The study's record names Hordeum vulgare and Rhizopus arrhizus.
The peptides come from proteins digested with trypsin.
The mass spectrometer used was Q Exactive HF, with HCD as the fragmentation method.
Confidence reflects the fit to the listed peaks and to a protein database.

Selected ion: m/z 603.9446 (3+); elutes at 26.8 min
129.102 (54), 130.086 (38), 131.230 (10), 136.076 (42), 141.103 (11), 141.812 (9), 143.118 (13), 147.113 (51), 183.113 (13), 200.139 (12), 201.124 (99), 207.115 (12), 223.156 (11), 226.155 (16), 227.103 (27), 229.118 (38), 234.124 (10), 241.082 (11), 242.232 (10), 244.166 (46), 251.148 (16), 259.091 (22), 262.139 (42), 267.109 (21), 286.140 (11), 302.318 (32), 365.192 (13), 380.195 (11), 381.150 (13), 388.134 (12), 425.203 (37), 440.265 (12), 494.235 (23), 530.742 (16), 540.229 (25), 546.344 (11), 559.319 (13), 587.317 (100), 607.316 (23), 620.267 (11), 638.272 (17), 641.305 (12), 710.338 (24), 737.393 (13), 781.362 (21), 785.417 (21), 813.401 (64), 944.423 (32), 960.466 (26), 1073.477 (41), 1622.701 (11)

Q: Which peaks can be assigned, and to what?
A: 147.113: y1 +K, 262.139: y2 +D, 425.203: y3 +Y, 540.229: y4 +D, 710.338: y6 +GI, 1073.477: y9 +EYA, 229.118: b2 +VE, 129.102: y1-H2O, 130.086: y1-NH3, 201.124: a2, 286.140: internal GID, 380.195: internal ELH, 388.134: internal EEE, 136.076: imm(Y)

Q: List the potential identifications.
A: VEEELHEYAGIDYDK
Confidence: secure